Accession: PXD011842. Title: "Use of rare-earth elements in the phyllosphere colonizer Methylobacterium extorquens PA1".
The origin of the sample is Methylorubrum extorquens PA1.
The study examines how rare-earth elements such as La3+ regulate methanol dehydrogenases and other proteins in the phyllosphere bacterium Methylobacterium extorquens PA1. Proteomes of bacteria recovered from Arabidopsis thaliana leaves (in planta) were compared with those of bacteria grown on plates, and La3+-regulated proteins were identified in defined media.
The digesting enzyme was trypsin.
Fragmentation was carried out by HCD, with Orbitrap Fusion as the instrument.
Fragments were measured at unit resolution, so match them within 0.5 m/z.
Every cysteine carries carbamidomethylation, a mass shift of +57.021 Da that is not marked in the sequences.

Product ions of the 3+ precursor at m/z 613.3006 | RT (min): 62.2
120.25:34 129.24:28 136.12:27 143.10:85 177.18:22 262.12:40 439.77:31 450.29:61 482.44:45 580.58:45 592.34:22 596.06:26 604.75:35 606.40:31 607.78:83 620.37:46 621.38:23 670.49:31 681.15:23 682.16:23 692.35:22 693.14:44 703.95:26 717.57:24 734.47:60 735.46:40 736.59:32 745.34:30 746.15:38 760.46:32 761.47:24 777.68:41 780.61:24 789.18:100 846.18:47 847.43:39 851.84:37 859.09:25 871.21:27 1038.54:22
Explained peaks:
  450.29 y3
  620.37 y5
  734.47 y6
  847.43 y7
  681.15 y11(2+)
  789.18 y13(2+)
  846.18 y14(2+)
  262.12 b2
  439.77 b7(2+)
  745.34 b6-18 or y12(2+)
  120.25 F immonium
  621.38 y5 M+1
Sequences that fit:
* M[+15.9949]NSEERDIINGIFQR (confidence 0.99)
Calculated mass: 1836.8788 Da
Matched intensity: 36%
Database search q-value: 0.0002
Neutral mass: 1836.880 Da
Residues whose order the peaks leave open: S3-E4, E5-D7, G11-I12, F13-R15